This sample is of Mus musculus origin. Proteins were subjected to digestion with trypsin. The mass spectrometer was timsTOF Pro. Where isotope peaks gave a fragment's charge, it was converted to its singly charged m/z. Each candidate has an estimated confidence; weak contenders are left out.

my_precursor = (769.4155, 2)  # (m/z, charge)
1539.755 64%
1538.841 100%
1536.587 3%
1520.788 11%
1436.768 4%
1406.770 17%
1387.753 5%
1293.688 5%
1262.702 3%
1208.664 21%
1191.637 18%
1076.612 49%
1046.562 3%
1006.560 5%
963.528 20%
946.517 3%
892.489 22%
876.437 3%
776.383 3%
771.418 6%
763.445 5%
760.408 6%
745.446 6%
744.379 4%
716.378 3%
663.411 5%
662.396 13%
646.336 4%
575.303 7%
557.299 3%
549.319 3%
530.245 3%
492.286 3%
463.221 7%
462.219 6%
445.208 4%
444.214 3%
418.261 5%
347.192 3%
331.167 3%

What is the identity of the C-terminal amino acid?
Asparagine [N].

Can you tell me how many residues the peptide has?
Number of residues: 14.

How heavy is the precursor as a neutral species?
M = (m/z − 1.00728) × 2 = 1536.816 Da.

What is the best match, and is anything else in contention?
HLAGLGLTEAIDK(+86.04)N, highly likely

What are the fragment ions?
347.192 [y2], 462.219 [y3], 575.303 [y4], 646.336 [y5], 876.437 [y7], 492.286 [b5], 549.319 [b6], 662.396 [b7], 763.445 [b8], 892.489 [b9], 963.528 [b10], 1076.612 [b11], 1191.637 [b12], 444.214 [y3-H2O], 557.299 [y4-H2O], 745.446 [b8-H2O], 1387.753 [b13-H2O], 760.408 [prec-H2O^2]

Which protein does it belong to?
Serpin H1 (Serpinh1, P19324), residues 319 to 332.

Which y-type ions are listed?
y2, y3, y4, y5 and y7.